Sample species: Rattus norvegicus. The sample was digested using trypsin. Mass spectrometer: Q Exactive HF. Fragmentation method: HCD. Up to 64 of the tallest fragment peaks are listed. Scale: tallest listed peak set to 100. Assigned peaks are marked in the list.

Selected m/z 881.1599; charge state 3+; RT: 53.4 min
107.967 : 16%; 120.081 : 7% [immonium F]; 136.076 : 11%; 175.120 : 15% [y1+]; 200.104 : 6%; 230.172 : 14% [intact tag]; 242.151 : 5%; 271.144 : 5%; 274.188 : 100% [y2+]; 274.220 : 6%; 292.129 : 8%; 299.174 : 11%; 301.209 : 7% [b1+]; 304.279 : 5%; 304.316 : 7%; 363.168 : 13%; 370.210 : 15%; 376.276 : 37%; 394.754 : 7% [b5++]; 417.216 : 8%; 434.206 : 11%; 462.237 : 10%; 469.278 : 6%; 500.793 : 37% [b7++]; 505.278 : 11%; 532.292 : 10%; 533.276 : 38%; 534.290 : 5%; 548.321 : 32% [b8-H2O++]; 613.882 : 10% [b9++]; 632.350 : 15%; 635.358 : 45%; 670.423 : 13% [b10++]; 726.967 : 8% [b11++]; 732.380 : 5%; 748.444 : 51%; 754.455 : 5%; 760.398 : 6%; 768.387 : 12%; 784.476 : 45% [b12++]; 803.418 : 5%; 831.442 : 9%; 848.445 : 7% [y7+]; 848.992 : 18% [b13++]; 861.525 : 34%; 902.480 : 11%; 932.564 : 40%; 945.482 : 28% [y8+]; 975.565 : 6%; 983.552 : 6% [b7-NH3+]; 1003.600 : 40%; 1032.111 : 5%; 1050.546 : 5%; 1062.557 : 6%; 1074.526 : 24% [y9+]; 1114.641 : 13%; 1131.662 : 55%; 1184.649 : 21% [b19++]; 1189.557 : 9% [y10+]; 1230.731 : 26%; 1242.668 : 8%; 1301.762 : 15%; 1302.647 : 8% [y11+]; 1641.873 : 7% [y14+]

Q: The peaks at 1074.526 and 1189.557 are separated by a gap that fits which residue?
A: gap=115.031; residue=aspartate (D); residue mass=115.027

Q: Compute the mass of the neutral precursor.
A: 2640.458 Da. Working: subtract the proton mass 1.00728 from the m/z, then multiply by 3.

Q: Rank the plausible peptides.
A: (tmt)-ALFARPDLLLLDEPTNMLDVR, very strong